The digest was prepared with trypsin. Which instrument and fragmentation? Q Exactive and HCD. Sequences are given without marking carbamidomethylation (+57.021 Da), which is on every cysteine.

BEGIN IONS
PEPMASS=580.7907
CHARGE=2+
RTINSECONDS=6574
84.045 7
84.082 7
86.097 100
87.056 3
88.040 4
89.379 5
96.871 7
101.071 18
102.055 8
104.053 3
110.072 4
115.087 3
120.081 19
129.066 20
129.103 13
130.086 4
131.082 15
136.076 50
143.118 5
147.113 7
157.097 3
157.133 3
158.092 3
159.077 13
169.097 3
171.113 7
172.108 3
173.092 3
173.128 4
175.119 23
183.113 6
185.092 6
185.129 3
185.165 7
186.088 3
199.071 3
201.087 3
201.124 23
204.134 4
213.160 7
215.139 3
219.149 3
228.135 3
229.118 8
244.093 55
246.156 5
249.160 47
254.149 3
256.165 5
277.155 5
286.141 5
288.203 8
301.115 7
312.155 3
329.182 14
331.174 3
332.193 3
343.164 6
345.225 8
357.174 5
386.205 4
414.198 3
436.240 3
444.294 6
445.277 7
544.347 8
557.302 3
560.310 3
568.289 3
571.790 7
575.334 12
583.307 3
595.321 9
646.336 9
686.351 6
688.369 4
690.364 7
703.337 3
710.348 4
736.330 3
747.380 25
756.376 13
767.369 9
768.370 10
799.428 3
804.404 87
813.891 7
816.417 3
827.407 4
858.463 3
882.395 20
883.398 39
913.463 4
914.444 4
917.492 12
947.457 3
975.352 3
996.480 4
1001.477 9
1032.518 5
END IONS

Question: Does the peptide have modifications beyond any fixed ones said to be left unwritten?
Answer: No modifications to list.

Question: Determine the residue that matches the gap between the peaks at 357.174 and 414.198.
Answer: The gap equals 57.024 and corresponds to glycine (G), which has a residue mass of 57.021.

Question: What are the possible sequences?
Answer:
1. GADLGGDMVVAR	99%

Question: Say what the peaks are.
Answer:
| m/z | ion |
|---|---|
| 86.097 | imm(L/I) |
| 804.404 | y8 |
| 244.093 | b3 |
| 747.380 | y7 |
| 201.124 | internal DL-CO |
| 175.119 | y1 |
| 129.066 | b2 |
| 101.071 | a2 |
| 329.182 | a4 |
| 575.334 | y5 |
| 917.492 | y9 |
| 229.118 | internal DL |
| 345.225 | y3 |
| 690.364 | y6 |
| 171.113 | internal LG |
| 571.790 | p-H2O^2 |
| 343.164 | internal DLGG |
| 444.294 | y4 |
| 246.156 | y2 |
| 143.118 | internal LG-CO |
| 357.174 | b4 |
| 286.141 | internal DLG |
| 1032.518 | y10 |
| 88.040 | imm(D) |
| 386.205 | a5 |
| 228.135 | internal LGG |
| 414.198 | b5 |
| 104.053 | imm(M) |
| 158.092 | y1-NH3 |